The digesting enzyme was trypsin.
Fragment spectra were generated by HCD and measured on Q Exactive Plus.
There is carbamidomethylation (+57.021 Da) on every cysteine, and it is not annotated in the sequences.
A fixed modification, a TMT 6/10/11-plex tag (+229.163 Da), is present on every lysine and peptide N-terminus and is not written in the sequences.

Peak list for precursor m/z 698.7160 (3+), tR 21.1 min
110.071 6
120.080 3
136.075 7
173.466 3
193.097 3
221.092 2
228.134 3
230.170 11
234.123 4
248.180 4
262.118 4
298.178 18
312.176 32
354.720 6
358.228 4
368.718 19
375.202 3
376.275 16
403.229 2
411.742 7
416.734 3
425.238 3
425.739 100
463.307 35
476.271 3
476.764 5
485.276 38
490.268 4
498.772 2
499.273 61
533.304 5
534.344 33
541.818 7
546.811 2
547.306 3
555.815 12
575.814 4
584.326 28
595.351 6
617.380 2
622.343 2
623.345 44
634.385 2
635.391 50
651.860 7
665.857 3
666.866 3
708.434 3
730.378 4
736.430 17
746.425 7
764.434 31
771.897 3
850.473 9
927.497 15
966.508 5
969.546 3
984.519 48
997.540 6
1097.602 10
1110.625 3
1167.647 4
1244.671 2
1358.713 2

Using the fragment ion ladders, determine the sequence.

Precursor m/z = 698.7160, charge = 3+, neutral mass = 2093.126 Da.

y series, read from the C-terminus, starting from water plus a proton (19.018):
y1 376.275: +357.257 = K(+229.16)
y2 463.307: +87.032 = S
y3 534.344: +71.037 = A
y4 635.391: +101.047 = T
y5 764.434: +129.043 = E
y6 927.497: +163.063 = Y
y7 984.519: +57.022 = G
y8 1097.602: +113.083 = L/I
y9 1244.671: +147.069 = F
y10 1358.713: +114.042 = N
How far from the last y ion to MH+? 735.42 = an unresolved gap

Series: b; read from: N-terminus; start: a proton (1.007):
b1 358.228: +357.221 = Q with the terminal +229.16
b3 623.345: +265.117 = a gap consistent with H + Q
b4 736.430: +113.085 = L/I
b5 850.473: +114.043 = N
b6 997.540: +147.067 = F
b7 1110.625: +113.085 = L/I
b8 1167.647: +57.022 = G

Reading, N- to C-terminus: Q<265.117>LNFLGYETASK (unresolved stretches are given as masses). Leu and Ile weigh the same, so both are written L.

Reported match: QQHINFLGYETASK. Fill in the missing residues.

Gap 265.117 -> QH (265.117)
Calculated mass 2093.131 Da; observed 2093.126 Da.

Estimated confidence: 99%
Peak annotations:
immonium H	110.071
immonium F	120.080
immonium Y	136.075
GY-CO internal	193.097
GY internal	221.092
IN internal	228.134
intact tag	230.170
NF-CO internal	234.123
NF internal	262.118
b3++	312.176
b1	358.228
b4++	368.718
INF internal	375.202
y1	376.275
b5-H2O++	416.734
b5++	425.739
y2	463.307
b6-H2O++	490.268
b6++	499.273
y3	534.344
b7-H2O++	546.811
b7-NH3++	547.306
b7++	555.815
b8-NH3++	575.814
b8++	584.326
a3	595.351
y4-H2O	617.380
b3	623.345
y4	635.391
b9++	665.857
a4	708.434
b10++	730.378
b4	736.430
y5-H2O	746.425
y5	764.434
b11-H2O++	771.897
b5	850.473
y6	927.497
y7-H2O	966.508
a6	969.546
y7	984.519
b6	997.540
y8	1097.602
b7	1110.625
b8	1167.647
y9	1244.671
y10	1358.713